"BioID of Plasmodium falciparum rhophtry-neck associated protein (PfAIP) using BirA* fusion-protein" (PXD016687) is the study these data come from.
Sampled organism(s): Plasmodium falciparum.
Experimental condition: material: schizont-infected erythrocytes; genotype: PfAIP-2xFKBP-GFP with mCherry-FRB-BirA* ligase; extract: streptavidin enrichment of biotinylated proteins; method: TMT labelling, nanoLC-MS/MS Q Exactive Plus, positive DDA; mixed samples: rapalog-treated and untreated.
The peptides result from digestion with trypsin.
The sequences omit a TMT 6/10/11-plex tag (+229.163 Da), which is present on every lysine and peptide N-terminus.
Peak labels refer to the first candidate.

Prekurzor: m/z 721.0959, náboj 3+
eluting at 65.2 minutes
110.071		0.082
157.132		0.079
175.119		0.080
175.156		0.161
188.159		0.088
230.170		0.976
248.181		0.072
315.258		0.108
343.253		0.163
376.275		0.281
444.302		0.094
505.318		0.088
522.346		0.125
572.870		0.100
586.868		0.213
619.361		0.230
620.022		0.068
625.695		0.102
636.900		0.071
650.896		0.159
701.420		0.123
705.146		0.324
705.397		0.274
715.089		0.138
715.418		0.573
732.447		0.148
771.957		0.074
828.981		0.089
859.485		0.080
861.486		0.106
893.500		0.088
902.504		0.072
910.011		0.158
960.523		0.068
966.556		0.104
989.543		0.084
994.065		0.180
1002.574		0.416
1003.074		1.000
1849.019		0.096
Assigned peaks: y(1) = 376.275, y(2) = 505.318, y(3) = 619.361, y(4) = 732.447, y(5) = 861.486, y(6) = 989.543, y(10)²⁺ = 859.485, y(11)²⁺ = 910.011, b(1) = 343.253, b(2) = 444.302, b(5)²⁺ = 522.346, b(6)²⁺ = 586.868, b(7)²⁺ = 650.896, b(8)²⁺ = 715.418, b(9)²⁺ = 771.957, b(10)²⁺ = 828.981, b(11)²⁺ = 893.500, a(1) = 315.258, parent-H2O³⁺ = 715.089, whole tag = 230.170
Top hit: LTLKEEQEINEK (0.99)
Monoisotopic mass: 2160.2610 Da | Cleavages seen: 9 of 11 | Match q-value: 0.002 | Species: Plasmodium falciparum | Measured neutral mass: 2160.266 Da | Residues whose order the peaks leave open: L3-E5